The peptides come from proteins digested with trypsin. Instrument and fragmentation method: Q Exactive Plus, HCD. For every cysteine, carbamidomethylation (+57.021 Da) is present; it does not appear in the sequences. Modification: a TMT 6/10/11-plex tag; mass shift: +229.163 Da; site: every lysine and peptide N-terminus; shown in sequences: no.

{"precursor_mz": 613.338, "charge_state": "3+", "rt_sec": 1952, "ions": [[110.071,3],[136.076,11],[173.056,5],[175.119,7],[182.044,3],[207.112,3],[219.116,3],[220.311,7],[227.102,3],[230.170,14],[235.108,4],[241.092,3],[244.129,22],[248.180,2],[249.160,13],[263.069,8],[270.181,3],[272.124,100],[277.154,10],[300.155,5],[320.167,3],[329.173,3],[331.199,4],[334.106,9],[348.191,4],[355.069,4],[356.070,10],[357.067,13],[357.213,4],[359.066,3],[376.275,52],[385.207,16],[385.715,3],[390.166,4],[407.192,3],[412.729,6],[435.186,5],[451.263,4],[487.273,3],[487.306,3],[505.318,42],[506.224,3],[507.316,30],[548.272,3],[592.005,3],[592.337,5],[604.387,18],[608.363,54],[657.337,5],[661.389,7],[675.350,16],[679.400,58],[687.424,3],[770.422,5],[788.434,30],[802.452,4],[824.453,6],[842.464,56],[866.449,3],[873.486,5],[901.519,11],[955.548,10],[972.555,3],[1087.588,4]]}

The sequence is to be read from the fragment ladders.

For the precursor at m/z 613.338 in charge state 3+, the neutral mass is 1836.992 Da.

We read the y series from the C-terminus, starting from water plus a proton (19.018):
y1 376.275: +357.257 = K(+229.16)
y2 505.318: +129.043 = E
y3 604.387: +99.069 = V
y5 866.449: +262.062 = a gap that may be D + M(+15.99), or M + M (this step gives no order)
MH+ - last y ion: 971.55 = a gap of unknown composition

b ions: N-terminus first, starting mass one proton (1.007):
b2 487.273: +486.266 = a gap that may be A + W, or C(+57.02) + P, or E + Q, after taking off the terminal +229.16 (this step gives no order)
b4 675.350: +188.077 = a gap that may be G + M, or S + T (this step gives no order)
b5 788.434: +113.084 = L/I
b6 901.519: +113.085 = L/I
b7 972.555: +71.036 = A
b8 1087.588: +115.033 = D

Across the two ladders, b 1087.588 to the complement of y 604.387: 147.03 = M(+15.99)

Reading, N- to C-terminus: <gap 486.266><gap 188.077>LLADM(ox)VEK (unresolved stretches are given as masses). Mass does not tell L from I, so L stands for either.

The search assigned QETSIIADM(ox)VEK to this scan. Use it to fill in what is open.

486.266 = (tmt)-QE (calculated 486.264)
188.077 = TS (calculated 188.080)
Calculated mass 1836.991 Da; observed 1836.992 Da.

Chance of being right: 99%
Matched peaks: intact tag at 230.170; internal IAD at 300.155; internal ADM(ox) at 334.106; y1 at 376.275; b2 at 487.273; y2-H2O at 487.306; y2 at 505.318; parent-CH4SO 3+ at 592.005; parent-CH4SO 3+ iso1 at 592.337; y3 at 604.387; b4-H2O at 657.337; b4 at 675.350; y4-CH4SO at 687.424; b5-H2O at 770.422; b5 at 788.434; y5-CH4SO at 802.452; y5 at 866.449; y6-CH4SO at 873.486; b6 at 901.519; b7 at 972.555; b8 at 1087.588